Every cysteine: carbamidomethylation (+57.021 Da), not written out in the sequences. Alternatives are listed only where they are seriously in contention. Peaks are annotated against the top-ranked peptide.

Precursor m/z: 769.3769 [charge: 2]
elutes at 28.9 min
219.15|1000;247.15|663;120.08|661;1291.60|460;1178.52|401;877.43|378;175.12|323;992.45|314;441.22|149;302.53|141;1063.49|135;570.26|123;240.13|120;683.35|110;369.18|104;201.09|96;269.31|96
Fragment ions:
mz,ion
175.12,y1 +R
441.22,y3 +HE
570.26,y4 +E
683.35,y5 +I
877.43,y7 +GH
992.45,y8 +D
1063.49,y9 +A
1178.52,y10 +D
1291.60,y11 +I
247.15,b2 +FV
219.15,a2
120.08,immonium F
Ranked matches: {"FVIDADGHIEHER": 0.75, "FVLDADGHIEHER": 0.25}
The I/L forms fit the peaks equally well.
Measured neutral mass: 1536.739 Da

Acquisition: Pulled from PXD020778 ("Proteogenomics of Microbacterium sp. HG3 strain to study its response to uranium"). The sample derives from Microbacterium sp. Sample conditions: strain: HG3. Enzymatic digestion was performed using trypsin. The data come from Q Exactive HF.